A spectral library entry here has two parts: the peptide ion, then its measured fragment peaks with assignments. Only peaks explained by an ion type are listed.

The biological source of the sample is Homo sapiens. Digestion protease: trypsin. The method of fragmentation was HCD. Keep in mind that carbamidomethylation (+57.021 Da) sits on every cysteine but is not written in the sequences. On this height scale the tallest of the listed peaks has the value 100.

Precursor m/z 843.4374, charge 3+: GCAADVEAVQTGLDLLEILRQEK
101.071	23	imm Q
190.064	26	a2+
218.059	95	b2+
258.108	25	internal QE
289.096	100	b3+
300.155	19	internal VEA
360.134	19	b4+
415.182	31	internal ADVE
457.148	18	b5-H2O+
475.159	20	b5+
560.316	21	y4+
574.228	16	b6+
673.397	26	y5+
713.922	13	y12++
764.442	28	y13++
786.484	22	y6+
819.461	15	y14-H2O++
819.959	27	y14-NH3++
828.471	32	y14++
878.002	46	y15++
913.522	66	y16++
915.523	29	y7+
969.038	24	y17-H2O++
978.043	99	y17++
1027.576	51	y18++
1085.089	60	y19++
1120.609	49	y20++
1141.694	34	y9+
1156.129	36	y21++
1256.719	28	y10+
1426.824	41	y12+
1527.867	39	y13+
1638.911	14	y14-NH3+
1655.937	22	y14+
Match confidence: secure

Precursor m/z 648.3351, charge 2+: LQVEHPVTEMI
101.071	26	imm Q
102.055	27	imm E
104.053	100	imm M
110.071	72	imm H
132.102	48	y1+
173.129	18	internal VT-CO
201.124	17	internal VT
225.122	25	b2-NH3+
242.150	75	b2+
263.142	51	y2+
607.319	48	b5+
803.435	21	b7+
826.407	20	y7+
904.491	23	b8+
1015.517	31	b9-H2O+
1033.531	94	b9+
1054.526	29	y9+
1164.565	23	b10+
Match confidence: secure

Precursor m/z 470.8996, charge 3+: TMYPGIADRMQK
101.071	10	imm Q
104.053	7	imm M
127.087	6	internal PG-CO
129.102	25	y1-H2O+
130.086	10	y1-NH3+
136.076	59	imm Y
147.113	17	y1+
155.081	25	internal PG
205.100	85	a2+
233.095	35	b2+
268.165	9	internal PGI
318.145	9	internal YPG
431.227	5	internal YPGI
459.744	14	y8++
499.265	6	y9-H2O++
499.760	9	y9-NH3++
508.271	100	y9++
562.313	8	y4+
589.803	27	y10++
677.338	11	y5+
731.352	6	y6-NH3+
748.376	34	y6+
861.461	9	y7+
918.480	38	y8+
1015.534	11	y9+
Match confidence: secure

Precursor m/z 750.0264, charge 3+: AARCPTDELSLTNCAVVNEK
102.055	24	imm E
129.102	41	y1-H2O+
130.086	19	y1-NH3+
147.113	42	y1+
216.098	32	internal TN
258.144	18	y2-H2O+
276.155	21	y2+
390.197	67	y3+
451.195	38	b8++
489.266	68	y4+
507.735	34	b9++
542.249	50	b10-H2O++
551.251	25	b10++
588.339	31	y5+
659.379	34	y6+
772.336	49	b7+
819.400	45	y7+
901.381	100	b8+
933.445	71	y8+
1014.458	49	b9+
1034.491	87	y9+
1083.488	58	b10-H2O+
1101.506	46	b10+
1214.571	25	b11+
Match confidence: secure